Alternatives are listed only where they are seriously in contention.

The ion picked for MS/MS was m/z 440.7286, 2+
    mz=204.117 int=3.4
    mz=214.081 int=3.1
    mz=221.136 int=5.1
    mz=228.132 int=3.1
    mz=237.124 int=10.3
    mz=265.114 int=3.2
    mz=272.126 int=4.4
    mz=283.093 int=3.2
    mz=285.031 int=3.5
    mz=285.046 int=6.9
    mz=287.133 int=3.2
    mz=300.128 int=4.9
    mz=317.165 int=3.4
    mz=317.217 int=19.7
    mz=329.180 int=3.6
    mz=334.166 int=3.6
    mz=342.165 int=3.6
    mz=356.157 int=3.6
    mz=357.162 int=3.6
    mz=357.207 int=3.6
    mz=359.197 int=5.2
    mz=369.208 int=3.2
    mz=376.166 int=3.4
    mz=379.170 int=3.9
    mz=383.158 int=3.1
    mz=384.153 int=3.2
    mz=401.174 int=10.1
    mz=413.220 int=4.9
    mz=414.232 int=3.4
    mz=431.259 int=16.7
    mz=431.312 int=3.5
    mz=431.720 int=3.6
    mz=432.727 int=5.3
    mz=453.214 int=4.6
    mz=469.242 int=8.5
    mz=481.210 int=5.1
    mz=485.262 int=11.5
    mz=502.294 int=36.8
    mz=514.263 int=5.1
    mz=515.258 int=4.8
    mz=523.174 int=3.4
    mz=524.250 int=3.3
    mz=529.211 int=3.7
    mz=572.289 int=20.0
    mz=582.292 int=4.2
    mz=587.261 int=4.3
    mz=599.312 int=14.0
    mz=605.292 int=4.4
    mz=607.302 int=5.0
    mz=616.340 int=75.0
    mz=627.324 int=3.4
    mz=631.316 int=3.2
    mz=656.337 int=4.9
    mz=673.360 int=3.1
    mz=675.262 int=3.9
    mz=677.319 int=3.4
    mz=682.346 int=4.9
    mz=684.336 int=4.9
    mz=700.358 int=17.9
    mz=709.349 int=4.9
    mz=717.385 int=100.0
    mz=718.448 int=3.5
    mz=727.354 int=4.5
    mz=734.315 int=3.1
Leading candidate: YTNANLGK
Confidence in the match: secure
Alternative assignments: none found
Mods: none | Elemental formula: C38H61N11O13 | Monoisotopic mass: 879.4450 Da | Precursor error: -2.7 ppm | Protein: S-layer protein (rsaA, P35828) | Residues: 12-19 | Species: Caulobacter vibrioides | Precursor neutral mass: 879.443 Da | Stretches of unproven order: G7-K8
Peak assignments: 228.132 is internal NL, 237.124 is a2, 265.114 is b2, 287.133 is internal TNA, 300.128 is internal NAN, 317.217 is y3, 359.197 is y7^2, 401.174 is internal TNAN, 414.232 is y4-NH3, 431.259 is y4, 431.720 is p-H2O^2, 485.262 is y5-NH3, 502.294 is y5, 599.312 is y6-NH3, 616.340 is y6, 677.319 is b6, 700.358 is y7-NH3, 717.385 is y7

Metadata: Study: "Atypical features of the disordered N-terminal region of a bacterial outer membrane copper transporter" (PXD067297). Organism(s): Caulobacter vibrioides NA1000. Digestion of the proteins employed trypsin. The peptides were measured on timsTOF Pro.